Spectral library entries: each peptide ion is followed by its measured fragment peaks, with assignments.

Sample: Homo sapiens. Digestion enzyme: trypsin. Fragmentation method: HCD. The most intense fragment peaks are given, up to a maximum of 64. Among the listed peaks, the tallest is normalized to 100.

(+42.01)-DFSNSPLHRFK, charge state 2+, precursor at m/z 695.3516
(110.071;37) = imm H
(120.081;49) = imm F
(129.103;30) = y1-H2O
(130.087;13) = y1-NH3
(136.076;17)
(147.113;40) = y1
(173.129;28)
(187.109;19)
(197.058;13)
(201.124;26)
(202.083;19) = internal-SN
(223.156;11) = internal-LH-CO
(235.107;33) = internal-FS
(244.166;45)
(251.150;38) = internal-LH
(259.108;16)
(263.105;19)
(267.115;16)
(270.146;16)
(277.118;100) = a2
(305.113;42) = b2
(331.128;10)
(374.137;14) = b3-H2O
(392.151;18) = b3
(450.281;34) = y3
(464.185;14)
(489.390;13)
(499.787;15) = y8++
(533.197;11)
(543.307;27)
(551.288;11)
(587.350;26) = y4
(593.230;22) = b5
(606.792;18)
(608.318;11) = y10-NH3++
(616.824;48) = y10++
(622.314;18)
(629.363;17)
(631.323;18)
(638.796;11)
(639.292;19)
(677.353;11)
(677.850;26)
(686.340;94) = precursor-H2O++
(687.362;16)
(697.484;17)
(755.449;15)
(793.434;10)
(797.479;71) = y6
(819.036;14)
(839.497;33)
(884.513;51) = y7
(892.076;14)
(995.483;20)
(998.587;28)
(1068.592;17)
(1085.580;61) = y9
(1093.819;10)
(1094.560;13)
(1096.576;17)
(1097.600;10)
(1139.546;14)
(1275.726;16)
(1397.328;12)
Certainty: secure

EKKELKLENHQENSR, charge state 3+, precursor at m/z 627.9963
(175.119;3) = y1
(222.123;3)
(240.134;16) = b2-H2O
(258.144;2) = b2
(272.171;5)
(313.209;1)
(330.235;2)
(368.229;3) = b3-H2O
(376.193;3) = y3
(385.680;6) = y6++
(386.238;1) = b3
(434.188;2) = y7-NH3++
(442.701;5) = y7++
(497.272;3) = b4-H2O
(497.317;3)
(505.235;6) = y4
(507.223;2) = y8++
(509.815;2)
(515.281;2) = b4
(521.822;1)
(522.314;2)
(530.827;15)
(531.319;1)
(532.181;1)
(536.609;2)
(539.832;7)
(542.284;6) = y13+++
(558.805;2)
(562.194;1)
(563.764;5) = y9++
(570.809;2)
(571.301;3)
(579.307;3)
(579.815;80)
(584.982;11) = y14+++
(588.819;4)
(594.857;1)
(602.343;2)
(610.355;2) = b5-H2O
(610.646;2)
(615.989;7)
(616.315;19)
(616.844;2)
(619.300;2) = y10-NH3++
(619.799;4)
(620.291;2)
(621.993;100) = precursor-H2O+++
(625.349;2) = b10++
(633.293;11) = y5
(662.312;2)
(675.840;2) = y11-NH3++
(680.370;2) = b11-H2O++
(684.353;9) = y11++
(739.870;4) = y12-H2O++
(740.366;5) = y12-NH3++
(748.874;17) = y12++
(770.352;4) = y6
(804.410;6) = y13-NH3++
(812.922;27) = y13++
(884.395;4) = y7
(980.573;1) = b8-H2O
(985.433;1)
(1013.439;3) = y8
(1126.522;3) = y9
Certainty: secure